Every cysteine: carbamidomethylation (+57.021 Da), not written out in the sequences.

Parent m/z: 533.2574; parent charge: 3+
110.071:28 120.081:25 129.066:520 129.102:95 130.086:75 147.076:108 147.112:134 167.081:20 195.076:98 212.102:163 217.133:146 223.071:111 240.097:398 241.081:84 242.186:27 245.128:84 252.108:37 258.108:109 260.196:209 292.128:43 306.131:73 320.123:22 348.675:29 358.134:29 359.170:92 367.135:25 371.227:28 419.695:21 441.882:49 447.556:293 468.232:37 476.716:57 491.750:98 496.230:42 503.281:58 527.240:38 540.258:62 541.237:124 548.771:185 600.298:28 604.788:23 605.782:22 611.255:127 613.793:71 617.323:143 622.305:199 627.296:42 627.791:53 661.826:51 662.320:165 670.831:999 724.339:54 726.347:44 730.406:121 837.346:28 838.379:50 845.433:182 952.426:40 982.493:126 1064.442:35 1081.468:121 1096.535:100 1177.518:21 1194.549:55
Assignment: EQPFNHDINNELK
Match probability: 0.99
Chemical formula: C69H104N20O24; Monoisotopic mass: 1596.7532 Da; Precursor mass error: -1.8 ppm; Intensity explained: 70%; From protein: Inactive peptidyl-prolyl cis-trans isomerase FKBP6 (FKBP6, O75344); Position in protein: 282-294; Taxon: Homo sapiens; Residues whose order the peaks leave open: E1-Q2, N10-E11
Peak annotations:
110.071 28 immonium H
120.081 25 immonium F
129.066 520 ?
129.102 95 y1-H2O
130.086 75 y1-NH3
147.076 108 ?
147.112 134 y1
167.081 20 ?
195.076 98 ?
212.102 163 ?
217.133 146 PF-CO internal
223.071 111 ?
240.097 398 b2-H2O
241.081 84 b2-NH3
242.186 27 y2-H2O
245.128 84 PF internal
252.108 37 NH internal
258.108 109 b2
260.196 209 y2
292.128 43 ?
306.131 73 ?
320.123 22 ?
348.675 29 ?
358.134 29 NNE internal
359.170 92 PFN internal
367.135 25 NHD internal
371.227 28 y3-H2O
419.695 21 ?
441.882 49 ?
447.556 293 y11+++
468.232 37 ?
476.716 57 ?
491.750 98 y8++
496.230 42 PFNH internal
503.281 58 y4
527.240 38 ?
540.258 62 y9-NH3++
541.237 124 ?
548.771 185 y9++
600.298 28 y5-NH3
604.788 23 ?
605.782 22 ?
611.255 127 PFNHD internal
613.793 71 y10-NH3++
617.323 143 y5
622.305 199 y10++
627.296 42 ?
627.791 53 ?
661.826 51 y11-H2O++
662.320 165 y11-NH3++
670.831 999 y11++
724.339 54 PFNHDI internal
726.347 44 y12-NH3++
730.406 121 y6
837.346 28 ?
838.379 50 ?
845.433 182 y7
952.426 40 ?
982.493 126 y8
1064.442 35 ?
1081.468 121 ?
1096.535 100 y9
1177.518 21 ?
1194.549 55 ?

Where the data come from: Organism of origin: Homo sapiens. Digestion protease: trypsin. Precursor fragmentation: HCD.